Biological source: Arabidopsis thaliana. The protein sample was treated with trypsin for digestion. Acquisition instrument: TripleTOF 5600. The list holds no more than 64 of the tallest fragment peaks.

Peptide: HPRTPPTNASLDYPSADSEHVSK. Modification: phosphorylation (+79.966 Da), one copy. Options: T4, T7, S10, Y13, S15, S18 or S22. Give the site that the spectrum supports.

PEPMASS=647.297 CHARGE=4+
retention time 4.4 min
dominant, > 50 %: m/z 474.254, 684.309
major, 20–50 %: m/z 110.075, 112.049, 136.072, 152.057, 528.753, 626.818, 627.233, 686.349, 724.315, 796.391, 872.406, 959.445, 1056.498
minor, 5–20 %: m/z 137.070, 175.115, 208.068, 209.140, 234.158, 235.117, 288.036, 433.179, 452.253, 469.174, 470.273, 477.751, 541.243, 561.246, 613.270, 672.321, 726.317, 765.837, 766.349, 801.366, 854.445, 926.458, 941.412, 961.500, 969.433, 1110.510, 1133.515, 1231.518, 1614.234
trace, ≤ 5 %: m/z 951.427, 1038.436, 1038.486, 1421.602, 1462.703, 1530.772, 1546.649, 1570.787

A modification at T4 accounts for y19+++ at 672.321 and b6 at 766.349, whereas one at T7 does not. The fragment evidence, y19+++ at 672.321 and b6 at 766.349, agrees with T4 but not with S10. Ion evidence (y19+++ at 672.321, b12++ at 684.309 and b6 at 766.349) fits T4, not Y13. Site assignment: T4 (HPRT(ph)PPTNASLDYPSADSEHVSK).

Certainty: 0.90
Alternatives: HPRTPPT(ph)NASLDYPSADSEHVSK 0.05
Peak annotations under the best match:
470.273  y4
686.349  y6
801.366  y7
872.406  y8
959.445  y9
1056.498  y10
528.753  y10++
672.321  y19+++
235.117  b2
766.349  b6
684.309  b12++
765.837  b13++
452.253  y4-H2O
1038.486  y10-H2O
474.254  b4-H3PO4
477.751  b9-H3PO4++
561.246  b10-H2O++